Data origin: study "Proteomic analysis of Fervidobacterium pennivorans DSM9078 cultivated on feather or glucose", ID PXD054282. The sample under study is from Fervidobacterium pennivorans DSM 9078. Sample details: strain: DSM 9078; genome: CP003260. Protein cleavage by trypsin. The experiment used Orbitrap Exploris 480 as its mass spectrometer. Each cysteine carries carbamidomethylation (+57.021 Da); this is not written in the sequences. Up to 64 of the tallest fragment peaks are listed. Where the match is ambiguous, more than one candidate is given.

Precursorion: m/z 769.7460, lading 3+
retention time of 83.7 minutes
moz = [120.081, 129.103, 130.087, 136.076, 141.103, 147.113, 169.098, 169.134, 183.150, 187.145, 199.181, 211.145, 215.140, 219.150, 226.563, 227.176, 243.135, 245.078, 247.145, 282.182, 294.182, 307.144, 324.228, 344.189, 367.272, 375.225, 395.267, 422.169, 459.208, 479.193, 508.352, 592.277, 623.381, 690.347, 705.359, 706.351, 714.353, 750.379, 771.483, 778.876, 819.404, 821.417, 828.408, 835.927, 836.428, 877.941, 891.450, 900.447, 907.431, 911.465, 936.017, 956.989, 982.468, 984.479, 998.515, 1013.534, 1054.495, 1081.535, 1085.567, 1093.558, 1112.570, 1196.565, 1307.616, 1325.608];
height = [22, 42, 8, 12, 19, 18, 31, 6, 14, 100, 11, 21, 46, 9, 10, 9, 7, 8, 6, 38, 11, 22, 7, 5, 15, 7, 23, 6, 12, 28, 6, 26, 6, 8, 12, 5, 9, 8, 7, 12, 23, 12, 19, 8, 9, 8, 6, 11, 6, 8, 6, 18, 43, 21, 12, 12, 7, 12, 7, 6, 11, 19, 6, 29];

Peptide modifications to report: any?
None.

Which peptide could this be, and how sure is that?
1. APLIIETSEGAIKYAGNGDIFK, probability 99%

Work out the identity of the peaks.
129.10 y1-H2O | 282.18 b3 | 169.10 b2 | 395.27 b4 | 120.08 immonium F | 984.48 y9 | 141.10 a2 | 956.99 y18^2 | 147.11 y1 | 367.27 a4 | 1013.53 y19^2 | 136.08 immonium Y | 821.42 y8 | 294.18 y2 | 900.45 y17^2 | 1112.57 y10 | 836.43 y16^2+i | 750.38 y7 | 130.09 y1-NH3 | 835.93 y16^2 | 324.23 internal PLI | 508.35 b5 | 891.45 y17-H2O^2
Probable co-eluting peptide: TLEDVYNILGDCK, charge 2, m/z 770.37; its peaks: 215.14 b2 | 307.14 y2 | 422.17 y3 | 459.21 b4 | 479.19 y4 | 592.28 y5 | 705.36 y6 | 819.40 y7 | 982.47 y8 | 1081.54 y9 | 1196.57 y10 | 1325.61 y11